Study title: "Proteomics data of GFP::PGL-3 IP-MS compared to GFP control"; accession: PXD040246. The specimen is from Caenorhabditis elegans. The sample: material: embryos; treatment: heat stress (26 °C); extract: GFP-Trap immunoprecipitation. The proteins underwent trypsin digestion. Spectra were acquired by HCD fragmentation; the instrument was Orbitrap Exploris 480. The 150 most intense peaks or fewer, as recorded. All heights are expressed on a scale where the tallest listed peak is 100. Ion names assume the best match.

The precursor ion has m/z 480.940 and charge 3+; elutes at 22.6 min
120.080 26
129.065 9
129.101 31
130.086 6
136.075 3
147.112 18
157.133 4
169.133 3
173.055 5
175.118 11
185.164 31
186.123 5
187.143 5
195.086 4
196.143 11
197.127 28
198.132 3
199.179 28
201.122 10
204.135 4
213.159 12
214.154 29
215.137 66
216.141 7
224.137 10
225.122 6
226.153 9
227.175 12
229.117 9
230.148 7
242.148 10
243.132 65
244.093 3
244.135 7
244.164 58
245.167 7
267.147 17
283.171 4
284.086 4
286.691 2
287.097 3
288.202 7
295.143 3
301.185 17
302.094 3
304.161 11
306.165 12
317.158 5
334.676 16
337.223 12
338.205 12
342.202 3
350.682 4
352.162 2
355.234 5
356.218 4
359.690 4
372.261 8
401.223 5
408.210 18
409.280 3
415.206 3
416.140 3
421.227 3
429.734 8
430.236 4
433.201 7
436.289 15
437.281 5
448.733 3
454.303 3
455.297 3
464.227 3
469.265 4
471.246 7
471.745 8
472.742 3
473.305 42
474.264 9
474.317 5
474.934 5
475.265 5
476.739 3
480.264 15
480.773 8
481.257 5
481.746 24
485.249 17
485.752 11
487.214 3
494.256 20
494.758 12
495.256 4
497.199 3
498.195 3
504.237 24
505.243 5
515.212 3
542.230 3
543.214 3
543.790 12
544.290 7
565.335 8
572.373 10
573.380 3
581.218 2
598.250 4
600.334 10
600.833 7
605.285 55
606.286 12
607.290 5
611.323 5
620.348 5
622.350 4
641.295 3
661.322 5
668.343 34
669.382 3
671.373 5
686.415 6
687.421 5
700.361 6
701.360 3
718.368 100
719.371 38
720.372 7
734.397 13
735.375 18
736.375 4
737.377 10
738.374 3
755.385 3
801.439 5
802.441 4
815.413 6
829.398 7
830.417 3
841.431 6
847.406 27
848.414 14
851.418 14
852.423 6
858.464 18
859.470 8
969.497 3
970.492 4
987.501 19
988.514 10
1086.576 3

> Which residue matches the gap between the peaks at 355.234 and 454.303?
Difference 99.069, in line with valine (V) (residue mass 99.068).

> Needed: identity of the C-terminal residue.
K = lysine.

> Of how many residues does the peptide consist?
Number of residues: 13.

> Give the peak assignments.
147.11 y1 | 244.16 y2 | 372.26 y3 | 473.31 y4 | 572.37 y5 | 286.69 y5²⁺ | 686.42 y6 | 801.44 y7 | 401.22 y7²⁺ | 858.46 y8 | 429.73 y8²⁺ | 987.50 y9 | 494.26 y9²⁺ | 1086.58 y10 | 543.79 y10²⁺ | 600.33 y11²⁺ | 242.15 b2 | 355.23 b3 | 454.30 b4 | 755.39 b7 | 129.10 y1-H2O | 130.09 y1-NH3 | 226.15 y2-H2O | 455.30 y4-H2O | 669.38 y6-NH3 | 841.43 y8-NH3 | 421.23 y8-NH3²⁺ | 969.50 y9-H2O | 485.25 y9-H2O²⁺ | 224.14 b2-H2O | 225.12 b2-NH3 | 337.22 b3-H2O | 338.21 b3-NH3 | 436.29 b4-H2O | 565.34 b5-H2O | 622.35 b6-H2O | 737.38 b7-H2O | 851.42 b8-H2O | 214.15 a2 | 474.93 precursor-H2O³⁺ | 284.09 internal EGD-H2O | 287.10 internal GDN | 302.09 internal EGD | 342.20 internal LVE | 416.14 internal EGDN | 245.17 y2+i | 430.24 y8²⁺+i | 475.27 precursor-H2O³⁺+i | 485.75 y9-H2O²⁺+i | 494.76 y9²⁺+i | 495.26 y9²⁺+2i | 544.29 y10²⁺+i | 573.38 y5+i | 600.83 y11²⁺+i | 687.42 y6+i | 738.37 b7-H2O+i | 802.44 y7+i | 852.42 b8-H2O+i | 859.47 y8+i

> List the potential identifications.
QILVEGDNVTKPK
Confidence: 99%
Close rivals: -

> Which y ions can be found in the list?
y1, y2, y3, y4, y5, y6, y7, y8, y9, y10 and y11.

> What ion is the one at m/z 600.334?
Assignment for m/z 600.334: y11²⁺, i.e. the last 11 residues (LVEGDNVTKPK), charge 2+.

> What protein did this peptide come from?
peptidylprolyl isomerase (FKBP-2, Q27462), residues 6 to 18; number of other genes with the same peptide: 1.

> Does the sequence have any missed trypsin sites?
The peptide contains none.